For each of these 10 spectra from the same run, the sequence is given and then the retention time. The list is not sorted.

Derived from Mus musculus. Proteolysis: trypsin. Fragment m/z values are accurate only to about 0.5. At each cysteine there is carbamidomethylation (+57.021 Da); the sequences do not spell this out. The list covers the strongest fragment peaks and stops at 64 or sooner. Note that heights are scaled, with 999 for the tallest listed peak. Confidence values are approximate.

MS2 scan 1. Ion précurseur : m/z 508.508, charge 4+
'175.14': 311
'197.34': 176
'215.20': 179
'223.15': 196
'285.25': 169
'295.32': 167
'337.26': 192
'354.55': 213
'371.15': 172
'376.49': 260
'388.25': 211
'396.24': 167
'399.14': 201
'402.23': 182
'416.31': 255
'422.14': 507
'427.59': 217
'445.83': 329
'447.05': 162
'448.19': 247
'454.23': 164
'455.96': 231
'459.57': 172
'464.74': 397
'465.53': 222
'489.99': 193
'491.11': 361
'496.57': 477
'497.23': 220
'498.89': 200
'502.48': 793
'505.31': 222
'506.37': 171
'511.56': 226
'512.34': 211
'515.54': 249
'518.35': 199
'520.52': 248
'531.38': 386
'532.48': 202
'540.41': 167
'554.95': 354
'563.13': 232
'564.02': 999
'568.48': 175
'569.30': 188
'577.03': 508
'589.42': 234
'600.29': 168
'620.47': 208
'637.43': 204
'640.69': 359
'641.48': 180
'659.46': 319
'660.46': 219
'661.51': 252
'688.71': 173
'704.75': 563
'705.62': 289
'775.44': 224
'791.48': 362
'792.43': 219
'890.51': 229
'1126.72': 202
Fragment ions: 175.14 is y1 +R | 518.35 is y4 +SKK | 589.42 is y5 +A | 295.32 is y5^2 | 791.48 is y7 +SD | 464.74 is y8^2 +H | 515.54 is y9^2 +T | 1126.72 is y10 +P | 564.02 is y10^2 | 376.49 is y10^3 | 620.47 is y11^2 +I | 577.03 is b15^3 | 285.25 is y2-H2O | 775.44 is b6-NH3
ID: NTEFYHIPTHSDASKKR (almost certain)
Elution time: 27.9 minutes

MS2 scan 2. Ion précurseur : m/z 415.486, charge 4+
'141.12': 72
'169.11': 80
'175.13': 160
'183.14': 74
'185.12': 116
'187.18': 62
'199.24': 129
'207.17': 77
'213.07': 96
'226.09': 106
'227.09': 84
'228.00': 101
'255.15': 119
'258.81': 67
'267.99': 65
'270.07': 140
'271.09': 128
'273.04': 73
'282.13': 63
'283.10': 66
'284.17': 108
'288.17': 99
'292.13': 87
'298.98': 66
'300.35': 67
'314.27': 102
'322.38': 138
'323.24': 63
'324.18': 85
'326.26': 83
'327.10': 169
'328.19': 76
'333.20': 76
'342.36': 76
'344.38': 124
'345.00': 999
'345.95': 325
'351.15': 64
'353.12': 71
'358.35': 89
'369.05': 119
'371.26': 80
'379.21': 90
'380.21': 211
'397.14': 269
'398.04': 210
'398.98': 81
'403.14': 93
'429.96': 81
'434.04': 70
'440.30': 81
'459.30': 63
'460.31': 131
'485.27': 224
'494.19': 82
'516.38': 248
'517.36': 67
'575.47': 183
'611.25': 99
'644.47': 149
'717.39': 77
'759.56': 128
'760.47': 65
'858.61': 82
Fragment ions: 175.13 is y1 +R | 459.30 is y4 +GKV | 516.38 is y5 +G | 258.81 is y5^2 | 644.47 is y6 +K | 759.56 is y7 +D | 380.21 is y7^2 | 858.61 is y8 +V | 429.96 is y8^2 | 494.19 is y9^2 +Q | 575.47 is y10^2 +Y | 611.25 is y11^2 +A | 440.30 is y12^3 +P | 342.36 is b3 +ILD | 199.24 is a2 | 314.27 is a3 | 517.36 is y5+i | 760.47 is y7+i
ID: ILDPAYQVDKGGKVR (almost certain)
Elution time: 35.1 minutes

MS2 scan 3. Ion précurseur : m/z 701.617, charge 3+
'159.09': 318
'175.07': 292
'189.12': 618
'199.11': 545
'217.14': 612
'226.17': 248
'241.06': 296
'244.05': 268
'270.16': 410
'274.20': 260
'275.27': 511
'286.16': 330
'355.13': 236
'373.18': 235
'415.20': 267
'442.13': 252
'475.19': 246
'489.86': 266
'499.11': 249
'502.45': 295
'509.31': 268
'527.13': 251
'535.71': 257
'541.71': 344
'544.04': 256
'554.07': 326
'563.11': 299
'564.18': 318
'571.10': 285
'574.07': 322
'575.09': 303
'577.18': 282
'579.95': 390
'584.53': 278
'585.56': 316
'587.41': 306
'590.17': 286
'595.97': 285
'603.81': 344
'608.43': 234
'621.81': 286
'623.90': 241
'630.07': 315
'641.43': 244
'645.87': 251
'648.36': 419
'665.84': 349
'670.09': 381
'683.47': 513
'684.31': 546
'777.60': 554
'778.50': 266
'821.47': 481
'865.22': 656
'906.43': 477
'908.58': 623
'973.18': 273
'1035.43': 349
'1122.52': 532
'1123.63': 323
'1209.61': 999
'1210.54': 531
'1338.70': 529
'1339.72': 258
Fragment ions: 275.27 is y2 +KK | 648.36 is y5 +EED | 906.43 is y7 +EE | 1035.43 is y8 +E | 1122.52 is y9 +S | 1209.61 is y10 +S | 1338.70 is y11 +E | 670.09 is y11^2 | 821.47 is y14^2 +SSE | 865.22 is y15^2 +S | 577.18 is y15^3 | 908.58 is y16^2 +S | 973.18 is y17^2 +E | 159.09 is b2 +AS | 373.18 is y3-NH3 | 270.16 is b3-H2O | 590.17 is b12-H2O^2 | 777.60 is y6 or y13^2 | 1123.63 is y9+i | 1210.54 is y10+i | 1339.72 is y11+i
ID: ASESSSSEESSEEEEEDKK (almost certain)
Elution time: 16.2 minutes

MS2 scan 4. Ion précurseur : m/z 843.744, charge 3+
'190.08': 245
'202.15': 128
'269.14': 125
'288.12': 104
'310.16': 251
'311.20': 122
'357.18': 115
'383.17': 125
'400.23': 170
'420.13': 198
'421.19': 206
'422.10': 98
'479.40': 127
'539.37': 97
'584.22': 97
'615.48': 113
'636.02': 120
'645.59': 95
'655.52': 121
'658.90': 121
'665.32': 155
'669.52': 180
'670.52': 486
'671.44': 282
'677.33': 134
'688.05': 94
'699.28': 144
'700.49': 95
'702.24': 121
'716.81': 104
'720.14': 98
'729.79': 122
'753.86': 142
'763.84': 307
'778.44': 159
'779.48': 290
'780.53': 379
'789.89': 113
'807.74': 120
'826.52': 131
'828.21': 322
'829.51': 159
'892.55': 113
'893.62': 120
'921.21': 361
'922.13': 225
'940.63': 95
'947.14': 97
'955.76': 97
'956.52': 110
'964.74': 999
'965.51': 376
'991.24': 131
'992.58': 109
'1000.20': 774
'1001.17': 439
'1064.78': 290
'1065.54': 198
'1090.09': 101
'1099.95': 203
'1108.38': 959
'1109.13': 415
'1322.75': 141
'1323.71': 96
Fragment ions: 400.23 is y3 +KPR | 479.40 is y8^2 | 670.52 is y12^2 | 720.14 is y13^2 +V | 763.84 is y14^2 +S | 828.21 is y15^2 +E | 892.55 is y16^2 +E | 921.21 is y17^2 +G | 964.74 is y18^2 +S | 1000.20 is y19^2 +A | 1064.78 is y20^2 +E | 1108.38 is y21^2 +S | 202.15 is b3 +GGS | 729.79 is b16^2 | 893.62 is b19^2 +DRG | 383.17 is y3-NH3 | 584.22 is b7-H2O
ID: GGSISEASGEESVPLGDRGSQEKPR (almost certain)
Elution time: 32.0 minutes

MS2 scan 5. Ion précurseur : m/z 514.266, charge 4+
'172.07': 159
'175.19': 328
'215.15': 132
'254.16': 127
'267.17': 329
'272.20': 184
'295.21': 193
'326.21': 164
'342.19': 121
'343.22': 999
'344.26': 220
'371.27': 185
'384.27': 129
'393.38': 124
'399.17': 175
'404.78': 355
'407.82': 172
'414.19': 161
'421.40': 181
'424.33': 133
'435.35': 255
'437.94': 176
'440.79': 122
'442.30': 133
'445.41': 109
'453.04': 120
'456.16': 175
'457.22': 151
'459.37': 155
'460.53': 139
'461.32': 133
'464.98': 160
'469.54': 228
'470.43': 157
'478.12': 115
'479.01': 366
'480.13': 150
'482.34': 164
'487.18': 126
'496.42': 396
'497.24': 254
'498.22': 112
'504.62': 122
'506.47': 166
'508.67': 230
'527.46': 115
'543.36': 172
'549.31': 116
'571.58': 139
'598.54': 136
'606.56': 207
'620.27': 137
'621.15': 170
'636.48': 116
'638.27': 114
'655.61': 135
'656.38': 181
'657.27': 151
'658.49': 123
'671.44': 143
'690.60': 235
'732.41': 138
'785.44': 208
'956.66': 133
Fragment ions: 175.19 is y1 +R | 343.22 is y3 +PA | 456.16 is y4 +I | 543.36 is y5 +S | 254.16 is b2 +RP | 732.41 is b7 | 435.35 is b8^2 +H | 479.01 is b9^2 +S | 527.46 is b10^2 +P | 620.27 is b11^2 +W | 326.21 is y3-NH3 | 690.60 is y13^2 or b13-H2O^2
ID: RPHGNLGHSPWASNSIPAR (almost certain)
Elution time: 33.1 minutes

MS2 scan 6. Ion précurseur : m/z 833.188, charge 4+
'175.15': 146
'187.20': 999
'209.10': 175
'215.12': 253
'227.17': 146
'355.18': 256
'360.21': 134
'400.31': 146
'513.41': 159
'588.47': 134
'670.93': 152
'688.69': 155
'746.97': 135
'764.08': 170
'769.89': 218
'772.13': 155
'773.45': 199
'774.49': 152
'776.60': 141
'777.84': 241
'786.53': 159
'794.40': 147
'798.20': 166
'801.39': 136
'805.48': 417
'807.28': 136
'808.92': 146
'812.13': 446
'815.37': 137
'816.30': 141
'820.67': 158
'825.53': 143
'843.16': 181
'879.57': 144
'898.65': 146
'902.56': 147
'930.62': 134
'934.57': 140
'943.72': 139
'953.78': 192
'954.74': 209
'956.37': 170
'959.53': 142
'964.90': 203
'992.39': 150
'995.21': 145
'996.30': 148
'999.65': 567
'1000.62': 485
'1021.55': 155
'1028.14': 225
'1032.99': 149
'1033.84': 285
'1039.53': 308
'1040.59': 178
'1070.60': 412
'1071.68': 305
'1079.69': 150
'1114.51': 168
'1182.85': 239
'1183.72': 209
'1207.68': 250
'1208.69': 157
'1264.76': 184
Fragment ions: 175.15 is y1 +R | 400.31 is y3 +KP | 513.41 is y4 +I | 773.45 is y6 +FI | 902.56 is y7 +E | 999.65 is y8 +P | 1070.60 is y9 +A | 1207.68 is y10 +H | 964.90 is y16^2 | 1021.55 is y17^2 +L | 1182.85 is y20^2 +HGK | 1039.53 is y26^3 | 215.12 is b2 +TL | 187.20 is a2 | 1071.68 is y9+i | 1208.69 is y10+i
ID: TLEETQTYHGKLNEDHLLHAPEFIIKPR (almost certain)
Elution time: 52.0 minutes

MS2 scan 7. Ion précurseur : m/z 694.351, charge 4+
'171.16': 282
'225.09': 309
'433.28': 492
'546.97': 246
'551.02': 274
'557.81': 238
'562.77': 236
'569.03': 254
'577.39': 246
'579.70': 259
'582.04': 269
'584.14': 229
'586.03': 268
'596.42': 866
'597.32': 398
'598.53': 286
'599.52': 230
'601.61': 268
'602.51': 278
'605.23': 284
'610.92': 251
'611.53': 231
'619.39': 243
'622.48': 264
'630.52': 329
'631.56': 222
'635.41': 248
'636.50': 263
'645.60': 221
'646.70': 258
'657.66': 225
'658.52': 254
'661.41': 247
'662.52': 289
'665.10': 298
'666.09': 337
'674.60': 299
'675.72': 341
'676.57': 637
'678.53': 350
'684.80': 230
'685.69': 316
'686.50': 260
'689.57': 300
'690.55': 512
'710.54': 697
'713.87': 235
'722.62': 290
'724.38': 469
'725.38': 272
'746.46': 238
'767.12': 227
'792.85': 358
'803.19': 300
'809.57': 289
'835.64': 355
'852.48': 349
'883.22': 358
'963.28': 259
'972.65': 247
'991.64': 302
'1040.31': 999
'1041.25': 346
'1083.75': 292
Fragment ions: 676.57 is y5 | 610.92 is y11^2 | 710.54 is y13^2 +AK | 767.12 is y14^2 +L | 835.64 is y15^2 +H | 991.64 is y19^2 | 1040.31 is y20^2 +P | 1083.75 is y21^2 +S | 792.85 is y23^3 +PL | 225.09 is b2 +HS | 678.53 is b14^2 | 713.87 is b15^2 +A | 963.28 is y18^2 or b20^2
ID: HSSSPLSPGGPTHLAKPTATSSSERER (almost certain)
Elution time: 27.1 minutes

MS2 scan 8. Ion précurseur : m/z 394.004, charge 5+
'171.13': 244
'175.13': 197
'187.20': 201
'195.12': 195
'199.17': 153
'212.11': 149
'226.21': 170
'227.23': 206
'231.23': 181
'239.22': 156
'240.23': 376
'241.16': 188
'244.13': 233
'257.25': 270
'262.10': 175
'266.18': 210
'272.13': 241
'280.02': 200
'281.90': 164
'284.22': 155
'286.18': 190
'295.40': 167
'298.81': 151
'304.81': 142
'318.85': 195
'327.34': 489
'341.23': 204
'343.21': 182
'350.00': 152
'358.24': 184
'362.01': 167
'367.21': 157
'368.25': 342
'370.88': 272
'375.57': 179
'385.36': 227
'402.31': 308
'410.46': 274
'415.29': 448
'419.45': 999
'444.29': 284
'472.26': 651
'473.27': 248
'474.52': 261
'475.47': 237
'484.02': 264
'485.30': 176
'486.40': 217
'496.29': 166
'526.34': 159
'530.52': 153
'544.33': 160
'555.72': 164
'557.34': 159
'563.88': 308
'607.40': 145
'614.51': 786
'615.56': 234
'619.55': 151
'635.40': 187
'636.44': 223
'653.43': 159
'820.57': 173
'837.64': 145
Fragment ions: 175.13 is y1 +R | 272.13 is y2 +P | 653.43 is y5 +PKR | 327.34 is y5^2 | 837.64 is y7 +PS | 419.45 is y7^2 | 484.02 is y8^2 +E | 563.88 is y9^2 +C | 614.51 is y10^2 +T | 257.25 is b2 +KQ | 385.36 is b3 +Q | 239.22 is b2-H2O | 240.23 is b2-NH3 | 368.25 is b3-NH3 | 496.29 is b4-NH3
ID: KQQQEPTCEPSPKRPR (almost certain)
Elution time: 16.9 minutes

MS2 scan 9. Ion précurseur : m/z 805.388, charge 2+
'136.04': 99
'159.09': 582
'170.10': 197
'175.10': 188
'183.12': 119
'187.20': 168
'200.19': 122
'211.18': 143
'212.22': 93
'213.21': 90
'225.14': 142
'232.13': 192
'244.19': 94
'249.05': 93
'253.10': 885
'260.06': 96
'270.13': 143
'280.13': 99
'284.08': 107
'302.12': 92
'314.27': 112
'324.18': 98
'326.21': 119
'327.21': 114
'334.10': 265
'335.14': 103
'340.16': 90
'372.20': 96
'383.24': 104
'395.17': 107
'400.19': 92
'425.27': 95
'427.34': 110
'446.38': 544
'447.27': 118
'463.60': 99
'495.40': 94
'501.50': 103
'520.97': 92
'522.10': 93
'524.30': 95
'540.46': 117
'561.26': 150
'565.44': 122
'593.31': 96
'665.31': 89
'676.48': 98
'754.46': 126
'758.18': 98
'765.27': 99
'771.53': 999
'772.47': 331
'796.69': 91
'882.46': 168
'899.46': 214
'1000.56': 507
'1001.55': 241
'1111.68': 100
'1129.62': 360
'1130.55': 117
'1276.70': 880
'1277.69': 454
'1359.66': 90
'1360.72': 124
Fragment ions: 175.10 is y1 +R | 232.13 is y2 +G | 446.38 is y4 +TL | 561.26 is y5 +D | 771.53 is y7 +PL | 899.46 is y8 +Q | 1000.56 is y9 +T | 1129.62 is y10 +E | 565.44 is y10^2 | 1276.70 is y11 +F | 334.10 is b2 +WM(+15.99) | 754.46 is y7-NH3 | 882.46 is y8-NH3 | 1360.72 is b11-H2O | 447.27 is y4+i | 772.47 is y7+i | 1001.55 is y9+i | 1130.55 is y10+i | 1277.69 is y11+i
ID: WM(+15.99)FETQPLDTLGR (almost certain)
Elution time: 60.4 minutes

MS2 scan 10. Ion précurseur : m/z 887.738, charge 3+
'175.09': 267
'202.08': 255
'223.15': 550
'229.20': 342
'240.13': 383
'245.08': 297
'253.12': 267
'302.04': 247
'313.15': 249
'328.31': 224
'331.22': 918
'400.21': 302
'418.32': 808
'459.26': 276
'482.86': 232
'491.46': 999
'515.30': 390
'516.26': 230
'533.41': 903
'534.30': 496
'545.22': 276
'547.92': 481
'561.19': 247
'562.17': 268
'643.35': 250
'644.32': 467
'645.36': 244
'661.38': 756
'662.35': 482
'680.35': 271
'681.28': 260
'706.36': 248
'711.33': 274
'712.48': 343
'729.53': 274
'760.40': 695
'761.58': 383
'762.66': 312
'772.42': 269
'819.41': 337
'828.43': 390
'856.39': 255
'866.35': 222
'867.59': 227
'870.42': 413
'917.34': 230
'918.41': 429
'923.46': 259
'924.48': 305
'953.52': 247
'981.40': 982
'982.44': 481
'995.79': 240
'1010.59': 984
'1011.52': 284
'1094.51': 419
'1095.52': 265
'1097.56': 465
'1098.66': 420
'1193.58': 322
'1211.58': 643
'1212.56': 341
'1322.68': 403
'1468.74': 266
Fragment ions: 331.22 is y3 +PSK | 418.32 is y4 +S | 533.41 is y5 +D | 661.38 is y6 +Q | 760.40 is y7 +V | 923.46 is y8 +Y | 1010.59 is y9 +S | 1097.56 is y10 +S | 1211.58 is y11 +N | 1468.74 is y13 +EQ | 680.35 is b5 | 866.35 is b7 +GE | 981.40 is b8 +D | 491.46 is b8^2 | 1094.51 is b9 +L | 547.92 is b9^2 | 1322.68 is b11 +VE | 313.15 is y3-H2O | 643.35 is y6-H2O | 515.30 is b4-H2O or y5-H2O | 1193.58 is b10 or y21^2 | 761.58 is y7+i | 982.44 is b8+i | 1011.52 is y9+i | 1095.52 is b9+i | 1212.56 is y11+i
ID: M(+15.99)QKEFGEDLVEQNSSYVQDSPSK (almost certain)
Elution time: 44.4 minutes